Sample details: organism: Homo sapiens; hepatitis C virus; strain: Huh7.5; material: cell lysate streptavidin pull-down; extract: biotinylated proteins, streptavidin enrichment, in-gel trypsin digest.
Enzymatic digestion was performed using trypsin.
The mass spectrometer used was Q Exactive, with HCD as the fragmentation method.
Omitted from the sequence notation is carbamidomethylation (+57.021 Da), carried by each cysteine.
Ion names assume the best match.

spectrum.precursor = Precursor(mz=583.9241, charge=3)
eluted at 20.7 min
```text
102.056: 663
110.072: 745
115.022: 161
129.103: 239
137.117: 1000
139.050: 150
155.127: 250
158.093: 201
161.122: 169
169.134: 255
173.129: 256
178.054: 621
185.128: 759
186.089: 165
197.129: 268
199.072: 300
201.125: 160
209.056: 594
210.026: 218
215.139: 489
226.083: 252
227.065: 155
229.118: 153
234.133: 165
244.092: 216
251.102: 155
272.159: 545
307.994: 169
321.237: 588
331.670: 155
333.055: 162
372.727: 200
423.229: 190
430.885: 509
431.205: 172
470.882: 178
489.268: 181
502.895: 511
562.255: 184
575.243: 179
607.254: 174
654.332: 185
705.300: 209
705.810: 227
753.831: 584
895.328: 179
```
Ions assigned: 185.128 (y1) | 321.237 (y2) | 161.122 (y2^2) | 607.254 (y10^2) | 705.300 (y12^2) | 753.831 (y13^2) | 502.895 (y13^3) | 244.092 (b2) | 331.670 (y5-18^2) | 226.083 (b2-18) | 227.065 (b2-17) | 102.056 (a1)
Likeliest peptide: ENPPVEDSSDEDDK[Label:13C(6)15N(2)]R[Label:13C(6)15N(4)]
Match probability: 0.55
Neutral mass: 1748.750 Da